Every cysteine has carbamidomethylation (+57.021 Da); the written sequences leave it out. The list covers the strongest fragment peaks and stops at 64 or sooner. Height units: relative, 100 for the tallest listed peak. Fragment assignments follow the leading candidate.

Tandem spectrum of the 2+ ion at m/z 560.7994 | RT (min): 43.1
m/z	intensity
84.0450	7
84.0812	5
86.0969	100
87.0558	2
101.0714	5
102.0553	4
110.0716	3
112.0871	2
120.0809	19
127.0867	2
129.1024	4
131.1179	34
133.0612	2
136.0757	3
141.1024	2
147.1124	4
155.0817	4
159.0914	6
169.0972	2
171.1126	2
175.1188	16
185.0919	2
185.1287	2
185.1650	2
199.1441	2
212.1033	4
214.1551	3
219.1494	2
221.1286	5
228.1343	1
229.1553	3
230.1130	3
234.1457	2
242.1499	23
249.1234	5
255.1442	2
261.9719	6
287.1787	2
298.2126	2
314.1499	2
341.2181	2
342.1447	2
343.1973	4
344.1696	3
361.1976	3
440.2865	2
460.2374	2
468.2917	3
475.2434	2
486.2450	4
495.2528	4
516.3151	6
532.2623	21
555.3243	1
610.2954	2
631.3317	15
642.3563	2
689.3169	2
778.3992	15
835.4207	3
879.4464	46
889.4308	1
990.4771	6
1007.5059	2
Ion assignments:
imm(Q-NH3)	84.0450
imm(L/I)	86.0969
imm(N)	87.0558
imm(Q)	101.0714
imm(R-NH3)	112.0871
imm(F)	120.0809
imm(W)	159.0914
y1	175.1188
internal-QT-H2O	212.1033
a2	214.1551
internal-TF-CO	221.1286
internal-QT	230.1130
b2	242.1499
internal-TF	249.1234
b3	343.1973
y2-NH3	344.1696
y2	361.1976
y3	475.2434
y8-H2O(2+)	495.2528
y4	532.2623
y5	631.3317
y6	778.3992
y7	879.4464
y8-NH3	990.4771
y8	1007.5059
Rank 1: LQTFVGNWR
Estimated probability: 99%
Other possibilities: none
Elemental formula: C52H77N15O13 | Calculated mass: 1119.5825 Da | Observed mass: 1119.584 Da | Stretches of unproven order: none

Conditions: Material from Canis lupus familiaris was analysed. Recorded for this sample: strain: adipose-derived mesenchymal stem cells; material: secretome (conditioned culture medium); health: healthy donor; medium: serum-free DMEM low glucose, 48 h; extract: TCA/deoxycholate protein precipitation, trypsin digest. Protease: trypsin. Acquisition was done on Q Exactive Plus.